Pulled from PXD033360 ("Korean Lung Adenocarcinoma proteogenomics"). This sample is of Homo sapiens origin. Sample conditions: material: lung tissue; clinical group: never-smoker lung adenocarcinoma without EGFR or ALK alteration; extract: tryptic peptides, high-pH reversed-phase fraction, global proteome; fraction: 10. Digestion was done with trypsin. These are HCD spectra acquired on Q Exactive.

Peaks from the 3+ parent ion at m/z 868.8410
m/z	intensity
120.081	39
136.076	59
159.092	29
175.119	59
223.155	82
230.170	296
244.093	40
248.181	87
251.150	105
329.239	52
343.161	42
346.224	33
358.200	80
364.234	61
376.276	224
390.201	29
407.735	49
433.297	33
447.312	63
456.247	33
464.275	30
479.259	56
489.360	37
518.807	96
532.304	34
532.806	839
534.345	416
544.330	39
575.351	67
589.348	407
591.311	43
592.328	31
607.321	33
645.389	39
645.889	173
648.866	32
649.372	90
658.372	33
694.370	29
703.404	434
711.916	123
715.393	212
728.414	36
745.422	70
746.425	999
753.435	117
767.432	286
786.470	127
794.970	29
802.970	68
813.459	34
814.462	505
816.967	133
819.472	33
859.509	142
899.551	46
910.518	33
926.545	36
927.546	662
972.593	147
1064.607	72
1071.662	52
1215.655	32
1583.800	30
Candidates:
  [+229.1629]-VTNNGVIHLIDQVLIPDSAK[+229.1629]	very strong
Molecular formula: C111[13C]8H200N28[15N]2O34; Theoretical neutral mass: 2603.5052 Da; Precursor error: -1.6 ppm; Bonds covered: 18 of 19; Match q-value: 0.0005; Observed mass: 2603.501 Da
Matched peaks: 746.425 [y5]; 532.806 [b8^2+]; 927.546 [b7]; 814.462 [b6]; 703.404 [b11^2+]; 534.345 [y3]; 589.348 [b9^2+]; 230.170 [intact tag]; 767.432 [b12^2+]; 376.276 [y1]; 715.393 [b5]; 645.889 [b10^2+]; 972.593 [y7]; 859.509 [y6]; 816.967 [b13^2+]; 786.470 [a6]; 251.150 [internal IH]; 649.372 [y4]; 223.155 [internal IH-CO]; 1064.607 [b8]; 447.312 [y2]; 364.234 [internal IHL]; 479.259 [internal HLID]; 329.239 [b1]; 1071.662 [y8]; 899.551 [a7]; 343.161 [internal DQV]; 244.093 [internal DQ]; 544.330 [b3]; 728.414 [y5-H2O]; 658.372 [b4]; 456.247 [internal IDQV]; 910.518 [b7-NH3]; 648.866 [y10-H2O^2+]